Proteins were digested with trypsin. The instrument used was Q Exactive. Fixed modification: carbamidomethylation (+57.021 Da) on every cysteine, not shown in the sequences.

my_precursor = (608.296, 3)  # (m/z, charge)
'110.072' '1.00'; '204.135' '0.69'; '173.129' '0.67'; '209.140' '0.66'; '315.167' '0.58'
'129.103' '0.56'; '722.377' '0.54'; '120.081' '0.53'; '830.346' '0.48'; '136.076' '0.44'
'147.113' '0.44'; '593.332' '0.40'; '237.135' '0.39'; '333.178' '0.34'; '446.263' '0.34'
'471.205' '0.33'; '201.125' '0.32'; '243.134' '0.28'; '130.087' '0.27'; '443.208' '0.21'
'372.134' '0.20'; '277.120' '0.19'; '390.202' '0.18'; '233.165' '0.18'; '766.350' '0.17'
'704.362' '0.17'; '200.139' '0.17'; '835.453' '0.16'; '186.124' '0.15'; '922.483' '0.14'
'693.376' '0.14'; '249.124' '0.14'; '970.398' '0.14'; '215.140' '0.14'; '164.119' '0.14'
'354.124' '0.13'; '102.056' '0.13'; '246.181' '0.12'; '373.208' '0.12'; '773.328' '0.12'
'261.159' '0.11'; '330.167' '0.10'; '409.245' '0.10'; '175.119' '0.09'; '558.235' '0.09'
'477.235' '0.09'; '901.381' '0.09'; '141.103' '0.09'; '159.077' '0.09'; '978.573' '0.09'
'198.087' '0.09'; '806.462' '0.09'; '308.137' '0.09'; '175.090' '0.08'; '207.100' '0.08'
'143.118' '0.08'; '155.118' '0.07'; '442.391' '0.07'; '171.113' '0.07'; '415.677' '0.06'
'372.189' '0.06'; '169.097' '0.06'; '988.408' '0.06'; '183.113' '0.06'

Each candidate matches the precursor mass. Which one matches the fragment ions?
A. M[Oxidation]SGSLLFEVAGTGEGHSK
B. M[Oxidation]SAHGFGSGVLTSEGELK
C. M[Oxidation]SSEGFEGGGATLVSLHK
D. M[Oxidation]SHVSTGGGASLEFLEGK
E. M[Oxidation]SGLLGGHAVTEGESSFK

D, namely M[Oxidation]SHVSTGGGASLEFLEGK. Counting the matched b and y ions gives 1 for A, 2 for B, 1 for C, 16 for D and 1 for E.

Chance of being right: 99%
Peak labels: 102.056 is immonium E | 110.072 is immonium H | 120.081 is immonium F | 129.103 is y1-H2O | 130.087 is y1-NH3 | 147.113 is y1 | 159.077 is int(TG) | 173.129 is int(SL-CO) | 183.113 is int(SL-H2O) | 186.124 is y2-H2O | 201.125 is int(SL) | 204.135 is y2 | 209.140 is int(HV-CO) | 215.140 is int(LE-CO) | 233.165 is int(FL-CO) | 237.135 is int(HV) | 243.134 is int(LE) | 249.124 is int(EF-CO) | 261.159 is int(FL) | 277.120 is int(EF) | 308.137 is b3-CH4SO | 315.167 is y3-H2O | 330.167 is int(SLE) | 333.178 is y3 | 354.124 is b3-H2O | 372.134 is b3 | 372.189 is int(LEF-H2O) | 390.202 is int(LEF) | 415.677 is b9++ | 443.208 is a4 | 446.263 is y4 | 471.205 is b4 | 477.235 is int(SLEF) | 558.235 is b5 | 593.332 is y5 | 704.362 is y6-H2O | 722.377 is y6 | 766.350 is b9-CH4SO | 773.328 is b8 | 830.346 is b9 | 835.453 is y7 | 901.381 is b10 | 922.483 is y8 | 970.398 is b11-H2O | 988.408 is b11